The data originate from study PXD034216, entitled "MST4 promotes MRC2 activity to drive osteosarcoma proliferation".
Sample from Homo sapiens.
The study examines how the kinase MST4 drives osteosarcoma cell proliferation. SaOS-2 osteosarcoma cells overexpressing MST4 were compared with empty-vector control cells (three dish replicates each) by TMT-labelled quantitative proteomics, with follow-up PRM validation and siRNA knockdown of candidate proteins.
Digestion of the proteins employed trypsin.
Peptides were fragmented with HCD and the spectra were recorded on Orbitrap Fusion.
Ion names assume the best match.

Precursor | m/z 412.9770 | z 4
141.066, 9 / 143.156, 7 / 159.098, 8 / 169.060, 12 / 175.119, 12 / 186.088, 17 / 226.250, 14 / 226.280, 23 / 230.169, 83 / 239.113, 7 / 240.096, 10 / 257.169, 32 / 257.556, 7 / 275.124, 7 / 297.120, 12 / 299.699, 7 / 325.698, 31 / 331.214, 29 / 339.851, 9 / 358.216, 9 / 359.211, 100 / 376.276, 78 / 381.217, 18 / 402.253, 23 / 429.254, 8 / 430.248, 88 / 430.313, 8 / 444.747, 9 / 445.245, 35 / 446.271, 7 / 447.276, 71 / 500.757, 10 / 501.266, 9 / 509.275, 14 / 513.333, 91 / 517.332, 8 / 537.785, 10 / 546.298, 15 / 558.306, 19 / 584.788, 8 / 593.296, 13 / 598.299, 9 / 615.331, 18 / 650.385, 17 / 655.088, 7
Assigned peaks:
186.09: internal QG
230.17: whole tag
257.17: y2(2+)
275.12: internal HH
325.70: y3(2+)
331.21: a1
359.21: b1
376.28: y1
381.22: y4-NH3(2+)
402.25: a2
430.25: b2
445.25: y5-NH3(2+)
509.28: y6-NH3(2+)
513.33: y2
537.79: y7-NH3(2+)
546.30: y7(2+)
558.31: b3
598.30: b4-NH3
615.33: b4
650.39: y3
Possible peptides:
* (+229.16)-EAQGQQQHHK(+229.16), probability 99%
Modified residues: a TMT 6/10/11-plex tag on the N-terminus and a TMT 6/10/11-plex tag on K10
Chemical formula: C64[13C]8H115N21[15N]2O21
Monoisotopic mass: 1647.8847 Da
Mass error: -3.5 ppm
Explained intensity: 71%
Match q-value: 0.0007
Protein match: Pseudouridylate synthase RPUSD4, mitochondrial (RPUSD4, Q96CM3)